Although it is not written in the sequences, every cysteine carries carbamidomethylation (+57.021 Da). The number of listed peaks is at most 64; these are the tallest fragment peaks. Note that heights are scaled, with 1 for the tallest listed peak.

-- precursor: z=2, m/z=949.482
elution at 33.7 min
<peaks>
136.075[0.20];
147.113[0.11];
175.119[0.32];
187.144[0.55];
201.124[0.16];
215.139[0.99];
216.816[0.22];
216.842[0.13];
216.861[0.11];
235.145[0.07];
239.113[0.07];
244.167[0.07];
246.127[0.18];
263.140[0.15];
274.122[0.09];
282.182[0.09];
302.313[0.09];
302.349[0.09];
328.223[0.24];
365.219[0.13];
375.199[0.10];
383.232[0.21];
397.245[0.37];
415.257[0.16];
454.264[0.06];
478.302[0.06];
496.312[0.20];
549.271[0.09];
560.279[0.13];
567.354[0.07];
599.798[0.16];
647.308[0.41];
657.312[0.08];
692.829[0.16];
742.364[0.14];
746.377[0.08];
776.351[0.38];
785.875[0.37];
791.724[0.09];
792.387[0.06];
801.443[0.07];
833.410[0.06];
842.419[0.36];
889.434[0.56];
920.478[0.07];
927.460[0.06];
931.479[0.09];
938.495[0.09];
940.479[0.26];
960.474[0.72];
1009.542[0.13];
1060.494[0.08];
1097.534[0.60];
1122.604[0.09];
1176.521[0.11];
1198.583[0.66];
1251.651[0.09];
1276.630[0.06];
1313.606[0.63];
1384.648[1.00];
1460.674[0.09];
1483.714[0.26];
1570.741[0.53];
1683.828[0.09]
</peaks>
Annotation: y1 +R = 175.119; y3 +AE = 375.199; y5 +GQ = 560.279; y6 +S = 647.308; y7 +E = 776.351; y8 +L = 889.434; y9 +A = 960.474; y10 +H = 1097.534; y10 2+ = 549.271; y11 +T = 1198.583; y11 2+ = 599.798; y12 +D = 1313.606; y12 2+ = 657.312; y13 +A = 1384.648; y13 2+ = 692.829; y14 +V = 1483.714; y14 2+ = 742.364; y15 +S = 1570.741; y15 2+ = 785.875; y16 +I = 1683.828; y16 2+ = 842.419; b2 +TL = 215.139; b3 +I = 328.223; b4 +S = 415.257; b8 = 801.443; b9 +H = 938.495; b10 +A = 1009.542; b11 +L = 1122.604; b12 +E = 1251.651; y16-H2O 2+ = 833.410; b4-H2O = 397.245; b5-H2O = 496.312; b6-H2O = 567.354; b9-H2O = 920.478; a2 = 187.144; parent-H2O 2+ = 940.479; int(IS) = 201.124; int(TH) = 239.113
Suggested sequence: TLISVADTHALESGQAER
Assignment confidence: confident
Lower-ranked matches: none close
Monoisotopic mass: 1896.9541 Da
Explained intensity: 80%
Backbone bonds with an ion: 14 of 17
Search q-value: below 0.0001
Protein's organism: Giardia duodenalis
Order not fixed by the main ion series: T1-L2, G14-Q15, A16-E17

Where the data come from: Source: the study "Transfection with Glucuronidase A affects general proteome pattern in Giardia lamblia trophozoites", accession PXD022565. The sample was taken from Giardia duodenalis assemblage B. Recorded for this sample: strain: WBC6; material: trophozoites; genotype: wild type (untransfected); medium: modified TYI-S-33. The digestion used trypsin. The fragmentation method was HCD, and the measurements were made on Q Exactive HF.